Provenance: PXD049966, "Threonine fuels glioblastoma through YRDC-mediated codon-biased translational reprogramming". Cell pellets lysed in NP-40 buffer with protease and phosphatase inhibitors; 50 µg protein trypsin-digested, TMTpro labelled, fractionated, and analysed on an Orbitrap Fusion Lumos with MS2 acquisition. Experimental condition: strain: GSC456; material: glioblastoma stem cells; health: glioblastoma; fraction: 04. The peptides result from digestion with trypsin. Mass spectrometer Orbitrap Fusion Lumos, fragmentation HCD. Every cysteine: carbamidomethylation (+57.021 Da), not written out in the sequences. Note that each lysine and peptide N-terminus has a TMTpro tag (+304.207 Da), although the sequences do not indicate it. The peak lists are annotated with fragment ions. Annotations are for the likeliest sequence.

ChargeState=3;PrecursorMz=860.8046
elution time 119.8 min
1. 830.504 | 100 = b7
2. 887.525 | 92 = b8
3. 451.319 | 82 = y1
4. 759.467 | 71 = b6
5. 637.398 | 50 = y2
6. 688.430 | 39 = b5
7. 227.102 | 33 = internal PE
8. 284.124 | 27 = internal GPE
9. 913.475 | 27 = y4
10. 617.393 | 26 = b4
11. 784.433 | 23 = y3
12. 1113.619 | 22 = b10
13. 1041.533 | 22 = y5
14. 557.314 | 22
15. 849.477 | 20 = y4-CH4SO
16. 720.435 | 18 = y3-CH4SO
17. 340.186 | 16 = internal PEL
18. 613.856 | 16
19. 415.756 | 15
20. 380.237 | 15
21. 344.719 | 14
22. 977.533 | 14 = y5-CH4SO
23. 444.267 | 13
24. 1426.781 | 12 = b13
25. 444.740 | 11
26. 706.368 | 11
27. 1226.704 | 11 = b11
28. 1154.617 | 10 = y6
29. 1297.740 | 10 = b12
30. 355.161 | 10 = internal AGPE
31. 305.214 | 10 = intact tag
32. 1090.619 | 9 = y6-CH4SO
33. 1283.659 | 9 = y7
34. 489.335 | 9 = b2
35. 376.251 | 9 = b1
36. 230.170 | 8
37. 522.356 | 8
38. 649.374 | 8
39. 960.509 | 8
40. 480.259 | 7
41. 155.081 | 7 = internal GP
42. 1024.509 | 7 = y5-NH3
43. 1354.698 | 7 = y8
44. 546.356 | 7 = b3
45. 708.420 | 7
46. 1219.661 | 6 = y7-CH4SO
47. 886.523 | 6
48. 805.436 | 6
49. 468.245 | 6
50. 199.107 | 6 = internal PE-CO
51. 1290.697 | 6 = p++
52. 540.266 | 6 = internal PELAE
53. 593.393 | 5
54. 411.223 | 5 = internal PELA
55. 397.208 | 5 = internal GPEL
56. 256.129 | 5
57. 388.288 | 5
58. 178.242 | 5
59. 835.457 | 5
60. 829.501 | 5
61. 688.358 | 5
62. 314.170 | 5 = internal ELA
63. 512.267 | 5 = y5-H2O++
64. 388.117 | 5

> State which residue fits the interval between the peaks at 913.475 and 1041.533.
The spacing comes out at 128.058. That corresponds to glutamine (Q), residue mass 128.059.

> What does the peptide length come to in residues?
Its length is 19 residues.

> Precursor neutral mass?
Computed: 2579.392 Da. Method: (m/z − 1.00728) × 3.

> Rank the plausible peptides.
ALGAAAAGPELAELQEM(+15.99)WK
Confidence: almost certain, 99%

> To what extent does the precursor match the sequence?
Computed m/z 860.8044, giving +0.2 ppm error.

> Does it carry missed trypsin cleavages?
Missed sites: 0.

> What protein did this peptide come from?
Spectrin beta chain, non-erythrocytic 2 (SPTBN2, O15020), residues 1553 to 1571.

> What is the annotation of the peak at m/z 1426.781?
That's b13 at m/z 1426.781, in other words the first 13 residues (ALGAAAAGPELAE), charge 1+.